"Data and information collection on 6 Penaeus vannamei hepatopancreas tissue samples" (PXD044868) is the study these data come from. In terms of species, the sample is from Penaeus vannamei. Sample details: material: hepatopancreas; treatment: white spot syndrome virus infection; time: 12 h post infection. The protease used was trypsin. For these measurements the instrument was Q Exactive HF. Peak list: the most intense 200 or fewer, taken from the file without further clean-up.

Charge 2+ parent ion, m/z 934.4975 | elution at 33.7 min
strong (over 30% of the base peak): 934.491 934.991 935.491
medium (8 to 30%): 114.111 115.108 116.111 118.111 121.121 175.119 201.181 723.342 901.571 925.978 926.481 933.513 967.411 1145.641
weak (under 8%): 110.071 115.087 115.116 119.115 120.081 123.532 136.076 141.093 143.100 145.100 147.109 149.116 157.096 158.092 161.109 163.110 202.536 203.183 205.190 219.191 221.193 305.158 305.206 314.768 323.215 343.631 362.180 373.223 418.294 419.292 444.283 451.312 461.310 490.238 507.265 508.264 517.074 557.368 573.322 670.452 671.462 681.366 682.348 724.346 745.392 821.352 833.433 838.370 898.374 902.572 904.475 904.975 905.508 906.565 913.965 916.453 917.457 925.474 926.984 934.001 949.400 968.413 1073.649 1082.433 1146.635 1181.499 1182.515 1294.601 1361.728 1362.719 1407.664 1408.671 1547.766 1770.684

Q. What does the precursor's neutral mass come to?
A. By the relation M = (m/z − 1.00728) × 2, M is 1866.980 Da.

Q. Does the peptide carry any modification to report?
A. Yes. Reportable: an iTRAQ 8-plex tag on the N-terminus.

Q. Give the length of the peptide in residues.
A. 13 residues in total.

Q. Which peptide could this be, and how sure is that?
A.
* [+304.2054]-RLIVDEDSEQGFR - very strong

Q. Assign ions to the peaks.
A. 175.119 [y1]; 507.265 [y4]; 723.342 [y6]; 362.180 [y6++]; 838.370 [y7]; 967.411 [y8]; 1082.433 [y9]; 1181.499 [y10]; 1294.601 [y11]; 1407.664 [y12]; 461.310 [b1]; 901.571 [b5]; 1145.641 [b7]; 573.322 [b7++]; 1361.728 [b9]; 681.366 [b9++]; 745.392 [b10++]; 158.092 [y1-NH3]; 305.158 [y2-NH3]; 490.238 [y4-NH3]; 821.352 [y7-NH3]; 949.400 [y8-H2O]; 557.368 [b2-NH3]; 670.452 [b3-NH3]; 925.474 [precursor-H2O++]; 925.978 [precursor-NH3++]; 934.491 [precursor++]; 114.111 [tag reporter]; 115.108 [tag reporter]; 115.116 [tag reporter]; 116.111 [tag reporter]; 118.111 [tag reporter]; 119.115 [tag reporter]; 121.121 [tag reporter]; 508.264 [y4 iso1]; 724.346 [y6 iso1]; 902.572 [b5 iso1]; 926.481 [precursor-NH3++ iso1]; 926.984 [precursor-NH3++ iso2]; 934.991 [precursor++ iso1]; 935.491 [precursor++ iso2]; 968.413 [y8 iso1]; 1146.635 [b7 iso1]; 1408.671 [y12 iso1]

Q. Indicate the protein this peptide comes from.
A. Acetyltransferase component of pyruvate dehydrogenase complex (C7M84_014357, A0A423STM9), residues 465 to 477.